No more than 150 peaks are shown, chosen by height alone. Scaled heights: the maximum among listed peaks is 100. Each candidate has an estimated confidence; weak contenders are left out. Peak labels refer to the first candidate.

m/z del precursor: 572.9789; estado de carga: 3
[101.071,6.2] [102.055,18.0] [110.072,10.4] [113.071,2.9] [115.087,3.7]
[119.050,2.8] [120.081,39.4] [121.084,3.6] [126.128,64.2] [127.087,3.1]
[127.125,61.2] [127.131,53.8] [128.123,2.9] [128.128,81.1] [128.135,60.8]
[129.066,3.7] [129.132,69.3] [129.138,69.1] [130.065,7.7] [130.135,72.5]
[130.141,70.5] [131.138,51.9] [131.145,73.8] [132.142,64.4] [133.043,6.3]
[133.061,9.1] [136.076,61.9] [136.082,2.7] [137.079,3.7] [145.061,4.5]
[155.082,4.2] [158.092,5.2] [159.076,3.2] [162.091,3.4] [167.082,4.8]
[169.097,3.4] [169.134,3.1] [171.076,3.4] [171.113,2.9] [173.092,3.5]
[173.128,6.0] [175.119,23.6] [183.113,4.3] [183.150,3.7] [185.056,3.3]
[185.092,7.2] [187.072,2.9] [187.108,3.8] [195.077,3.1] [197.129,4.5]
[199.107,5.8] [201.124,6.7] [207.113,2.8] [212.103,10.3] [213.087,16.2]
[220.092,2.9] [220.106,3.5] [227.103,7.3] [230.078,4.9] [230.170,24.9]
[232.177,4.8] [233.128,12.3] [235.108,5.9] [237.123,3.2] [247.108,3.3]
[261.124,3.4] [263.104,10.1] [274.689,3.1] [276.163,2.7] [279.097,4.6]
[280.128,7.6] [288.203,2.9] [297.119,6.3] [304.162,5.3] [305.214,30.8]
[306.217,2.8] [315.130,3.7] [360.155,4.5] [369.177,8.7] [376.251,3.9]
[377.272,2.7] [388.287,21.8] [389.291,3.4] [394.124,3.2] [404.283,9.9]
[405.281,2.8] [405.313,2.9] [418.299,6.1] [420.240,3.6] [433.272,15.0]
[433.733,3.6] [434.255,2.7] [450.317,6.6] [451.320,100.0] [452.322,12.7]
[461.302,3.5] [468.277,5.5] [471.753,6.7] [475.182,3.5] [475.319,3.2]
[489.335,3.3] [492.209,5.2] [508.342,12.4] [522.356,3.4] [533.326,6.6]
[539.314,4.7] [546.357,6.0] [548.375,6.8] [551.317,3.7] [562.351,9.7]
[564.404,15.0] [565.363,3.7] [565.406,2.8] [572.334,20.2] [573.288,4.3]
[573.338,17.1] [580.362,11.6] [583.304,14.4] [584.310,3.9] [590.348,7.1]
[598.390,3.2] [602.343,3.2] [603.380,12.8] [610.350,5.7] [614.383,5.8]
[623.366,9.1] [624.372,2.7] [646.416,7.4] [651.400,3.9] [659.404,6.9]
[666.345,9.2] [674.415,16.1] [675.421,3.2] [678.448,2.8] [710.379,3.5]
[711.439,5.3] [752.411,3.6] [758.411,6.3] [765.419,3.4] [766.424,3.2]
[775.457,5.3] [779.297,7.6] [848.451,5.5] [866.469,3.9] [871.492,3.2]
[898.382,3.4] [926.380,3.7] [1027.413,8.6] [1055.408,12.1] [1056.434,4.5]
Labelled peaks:
- 451.320: y1
- 508.342: y2
- 623.366: y3
- 752.411: y4
- 404.283: b1
- 551.317: b2
- 666.345: b3
- 765.419: b4
- 866.469: b5
- 602.343: b3-CH4SO
- 848.451: b5-H2O
- 102.055: imm. E
- 305.214: whole tag
- 126.128: reporter ion
- 127.125: reporter ion
- 127.131: reporter ion
- 128.123: reporter ion
- 128.128: reporter ion
- 128.135: reporter ion
- 129.132: reporter ion
- 129.138: reporter ion
- 130.135: reporter ion
- 130.141: reporter ion
- 131.138: reporter ion
- 131.145: reporter ion
- 132.142: reporter ion
- 306.217: whole tag 13C
- 452.322: y1 13C
- 624.372: y3 13C
- 766.424: b4 13C
Interpretation: [TMTpro]-VM[Oxidation]DVTVEDGK[TMTpro]
Confidence: 0.90
Chemical formula: C61[13C]14H127N13[15N]4O25S | Theoretical neutral mass: 1715.9261 Da | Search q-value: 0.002 | Residues the ladder does not order: none

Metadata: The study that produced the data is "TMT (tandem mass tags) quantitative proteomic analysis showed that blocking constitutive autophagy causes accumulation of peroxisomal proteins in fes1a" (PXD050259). Source organism: Arabidopsis thaliana. Sample details: material: seedlings; medium: MS solid medium. Proteins were subjected to digestion with trypsin. Fragmentation was carried out by HCD, with Q Exactive HF as the instrument.